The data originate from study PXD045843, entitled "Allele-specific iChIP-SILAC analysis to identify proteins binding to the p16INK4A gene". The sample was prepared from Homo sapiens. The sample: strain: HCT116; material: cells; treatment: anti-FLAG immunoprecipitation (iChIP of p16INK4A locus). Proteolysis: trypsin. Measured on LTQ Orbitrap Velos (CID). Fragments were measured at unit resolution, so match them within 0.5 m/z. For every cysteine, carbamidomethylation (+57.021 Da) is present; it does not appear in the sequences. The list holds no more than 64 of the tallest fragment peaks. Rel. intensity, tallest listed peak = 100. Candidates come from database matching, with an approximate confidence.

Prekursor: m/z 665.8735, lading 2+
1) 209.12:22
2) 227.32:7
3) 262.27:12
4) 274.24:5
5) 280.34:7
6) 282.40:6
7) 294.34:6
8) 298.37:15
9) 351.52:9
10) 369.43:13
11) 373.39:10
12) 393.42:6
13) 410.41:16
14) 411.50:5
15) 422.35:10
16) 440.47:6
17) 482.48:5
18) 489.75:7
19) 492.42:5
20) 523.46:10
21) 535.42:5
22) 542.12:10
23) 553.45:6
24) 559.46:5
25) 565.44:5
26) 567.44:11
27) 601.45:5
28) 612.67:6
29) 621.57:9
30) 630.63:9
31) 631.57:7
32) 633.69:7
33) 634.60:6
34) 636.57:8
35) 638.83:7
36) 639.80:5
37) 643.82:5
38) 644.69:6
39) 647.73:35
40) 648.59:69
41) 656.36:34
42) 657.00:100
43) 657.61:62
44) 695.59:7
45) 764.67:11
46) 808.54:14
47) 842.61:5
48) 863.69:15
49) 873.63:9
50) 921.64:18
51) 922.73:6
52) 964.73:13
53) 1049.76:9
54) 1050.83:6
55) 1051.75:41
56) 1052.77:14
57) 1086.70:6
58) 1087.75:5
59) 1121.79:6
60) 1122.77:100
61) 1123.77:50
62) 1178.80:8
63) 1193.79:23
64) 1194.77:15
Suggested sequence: HAASTVQILGAEK[+6.0201] (prob. 99%)
Mods: a heavy SILAC label on K13; Formula: C51[13C]6H97N17O19; Monoisotopic mass: 1329.7348 Da; Share of listed intensity explained: 57%; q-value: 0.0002; Protein's organism: Homo sapiens; Measured neutral mass: 1329.732 Da; Order not fixed by the main ion series: G10-A11
Marked peaks:
b2: 209.12
b3-H2O: 262.27
b3: 280.34
y2: 282.40
y4-NH3: 393.42
y4: 410.41
y4 isotope: 411.50
a5: 440.47
y5: 523.46
b6: 567.44
y6: 636.57
precursor-H2O^2: 657.00
b7: 695.59
y7: 764.67
b8: 808.54
y8: 863.69
b9: 921.64
b9 isotope: 922.73
y9: 964.73
b11: 1049.76
b11 isotope: 1050.83
y10: 1051.75
y10 isotope: 1052.77
y11: 1122.77
y11 isotope: 1123.77
b12: 1178.80
y12: 1193.79
y12 isotope: 1194.77